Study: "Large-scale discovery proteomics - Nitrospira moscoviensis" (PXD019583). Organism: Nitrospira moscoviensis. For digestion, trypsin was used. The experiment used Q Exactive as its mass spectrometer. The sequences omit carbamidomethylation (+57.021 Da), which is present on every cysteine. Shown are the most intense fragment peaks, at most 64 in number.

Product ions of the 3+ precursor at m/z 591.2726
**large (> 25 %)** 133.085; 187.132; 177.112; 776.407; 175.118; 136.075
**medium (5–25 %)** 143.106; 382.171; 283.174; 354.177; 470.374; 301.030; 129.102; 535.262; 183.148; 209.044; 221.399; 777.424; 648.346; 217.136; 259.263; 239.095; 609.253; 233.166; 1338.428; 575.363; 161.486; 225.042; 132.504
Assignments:
- y1+, 175.118
- a2+, 217.136
- y4+, 535.262
- b5+, 609.253
- y5+, 648.346
- y7+, 776.407
Best hit: FPGCFMNAAGALCVTR
How sure: 0.90
PTMs: only the fixed ones
Chemical formula: C76H118N22O21S3
Share of listed intensity explained: 19%
Cleavages seen: 5 of 15
Residues the ladder does not order: F1-F5, M6-A9, G10-A11, C13-T15